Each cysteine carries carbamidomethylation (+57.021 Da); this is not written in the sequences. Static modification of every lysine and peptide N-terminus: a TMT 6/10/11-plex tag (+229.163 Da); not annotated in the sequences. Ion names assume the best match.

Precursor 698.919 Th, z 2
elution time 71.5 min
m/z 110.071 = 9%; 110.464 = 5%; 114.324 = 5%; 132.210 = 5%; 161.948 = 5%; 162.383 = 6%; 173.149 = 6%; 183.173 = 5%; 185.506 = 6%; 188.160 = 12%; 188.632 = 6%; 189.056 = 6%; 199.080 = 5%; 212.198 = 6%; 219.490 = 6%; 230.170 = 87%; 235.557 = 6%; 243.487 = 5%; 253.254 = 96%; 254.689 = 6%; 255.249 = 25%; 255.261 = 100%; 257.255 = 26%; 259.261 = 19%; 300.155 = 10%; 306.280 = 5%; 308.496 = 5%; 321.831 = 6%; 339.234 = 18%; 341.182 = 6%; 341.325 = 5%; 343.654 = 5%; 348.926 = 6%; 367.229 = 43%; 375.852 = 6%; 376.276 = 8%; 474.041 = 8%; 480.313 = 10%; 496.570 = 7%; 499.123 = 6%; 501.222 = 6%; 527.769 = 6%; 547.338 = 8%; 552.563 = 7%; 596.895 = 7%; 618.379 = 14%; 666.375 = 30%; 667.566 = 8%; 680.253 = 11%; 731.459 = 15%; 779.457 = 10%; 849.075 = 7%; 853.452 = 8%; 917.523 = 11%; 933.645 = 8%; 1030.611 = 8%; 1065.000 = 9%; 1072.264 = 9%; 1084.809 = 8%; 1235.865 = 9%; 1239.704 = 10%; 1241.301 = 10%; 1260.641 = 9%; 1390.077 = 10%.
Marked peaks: 376.276: y1, 547.338: y3, 618.379: y4, 731.459: y5, 917.523: y7, 1030.611: y8, 367.229: b1, 480.313: b2, 666.375: b4, 779.457: b5, 339.234: a1, 300.155: int. IAD, 110.071: Imm-H, 230.170: cleaved tag
Best candidate: HIADLAGNK
Certainty: firm
Competing matches: none
PTMs: only the fixed ones; Formula: C56[13C]8H107N15[15N]2O17; Calculated mass: 1395.8240 Da; Explained intensity: 33%; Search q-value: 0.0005; Order not shown by the fragments: A3-D4, G7-N8

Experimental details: The sample was taken from Mytilus galloprovincialis. Sample conditions: run type: fraction series; material: hemocytes; tmt mix: 5 control and 5 Vibrio splendidus infected pools; fraction: high pH fraction 6. The protease here was trypsin. The instrument was LTQ Orbitrap Elite.